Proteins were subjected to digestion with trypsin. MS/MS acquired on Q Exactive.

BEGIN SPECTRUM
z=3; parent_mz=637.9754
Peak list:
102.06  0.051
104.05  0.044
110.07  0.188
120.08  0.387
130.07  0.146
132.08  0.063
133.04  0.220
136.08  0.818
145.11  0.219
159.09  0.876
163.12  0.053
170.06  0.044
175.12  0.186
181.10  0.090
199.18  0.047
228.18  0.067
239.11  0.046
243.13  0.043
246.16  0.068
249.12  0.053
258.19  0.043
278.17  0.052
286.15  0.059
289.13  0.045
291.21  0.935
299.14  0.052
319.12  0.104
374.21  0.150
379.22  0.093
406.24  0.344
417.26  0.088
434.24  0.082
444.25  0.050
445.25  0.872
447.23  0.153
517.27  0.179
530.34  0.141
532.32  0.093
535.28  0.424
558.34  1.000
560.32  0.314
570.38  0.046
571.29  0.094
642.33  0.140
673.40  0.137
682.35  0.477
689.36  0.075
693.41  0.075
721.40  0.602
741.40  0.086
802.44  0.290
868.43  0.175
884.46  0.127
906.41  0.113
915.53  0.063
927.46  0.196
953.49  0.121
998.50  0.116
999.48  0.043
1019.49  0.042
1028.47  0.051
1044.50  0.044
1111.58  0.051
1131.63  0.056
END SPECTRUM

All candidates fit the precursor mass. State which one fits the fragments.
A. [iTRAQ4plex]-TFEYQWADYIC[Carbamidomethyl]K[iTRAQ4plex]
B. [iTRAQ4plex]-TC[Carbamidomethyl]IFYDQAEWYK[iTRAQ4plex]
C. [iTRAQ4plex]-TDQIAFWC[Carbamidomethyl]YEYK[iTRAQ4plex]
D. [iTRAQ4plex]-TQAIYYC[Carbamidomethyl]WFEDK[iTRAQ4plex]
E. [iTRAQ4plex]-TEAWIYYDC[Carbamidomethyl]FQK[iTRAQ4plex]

Answer: D

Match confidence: confident, 99%
Fragment annotation: 102.06 -> Imm-E, 120.08 -> Imm-F, 133.04 -> Imm-C(cam), 136.08 -> Imm-Y, 145.11 -> intact tag, 159.09 -> Imm-W, 246.16 -> b1, 291.21 -> y1, 374.21 -> b2, 406.24 -> y2, 417.26 -> a3, 445.25 -> b3, 517.27 -> y3-H2O, 530.34 -> a4, 535.28 -> y3, 558.34 -> b4, 682.35 -> y4, 693.41 -> a5, 721.40 -> b5, 868.43 -> y5, 884.46 -> b6, 1028.47 -> y6, 1044.50 -> b7